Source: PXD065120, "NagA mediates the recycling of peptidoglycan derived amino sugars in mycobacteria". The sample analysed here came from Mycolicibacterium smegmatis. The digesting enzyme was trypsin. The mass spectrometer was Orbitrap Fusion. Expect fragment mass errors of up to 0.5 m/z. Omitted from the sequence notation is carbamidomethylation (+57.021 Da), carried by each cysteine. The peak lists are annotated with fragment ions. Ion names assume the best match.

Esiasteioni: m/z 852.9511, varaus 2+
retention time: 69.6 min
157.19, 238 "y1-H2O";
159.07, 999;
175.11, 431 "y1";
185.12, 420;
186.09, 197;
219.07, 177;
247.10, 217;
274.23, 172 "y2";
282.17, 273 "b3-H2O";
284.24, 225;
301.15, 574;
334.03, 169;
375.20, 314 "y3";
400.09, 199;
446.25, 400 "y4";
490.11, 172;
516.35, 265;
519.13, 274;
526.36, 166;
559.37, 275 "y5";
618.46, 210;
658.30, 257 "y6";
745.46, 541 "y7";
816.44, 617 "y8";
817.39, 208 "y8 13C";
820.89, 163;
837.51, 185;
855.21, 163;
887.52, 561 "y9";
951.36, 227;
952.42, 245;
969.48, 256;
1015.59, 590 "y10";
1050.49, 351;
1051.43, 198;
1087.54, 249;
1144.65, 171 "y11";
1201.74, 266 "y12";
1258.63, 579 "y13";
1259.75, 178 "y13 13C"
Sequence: ISVM[Oxidation]GGEQAASVLATVR
Confidence: 99%
Modified residues: oxidation on M4; Formula: C71H125N21O25S; Theoretical neutral mass: 1703.8876 Da; Precursor mass error: +0.0 ppm; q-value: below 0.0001; Protein: Carboxyl transferase domain protein (MSMEG_4717, A0R1D9); Measured neutral mass: 1703.888 Da; Order taken from the database: I1-M4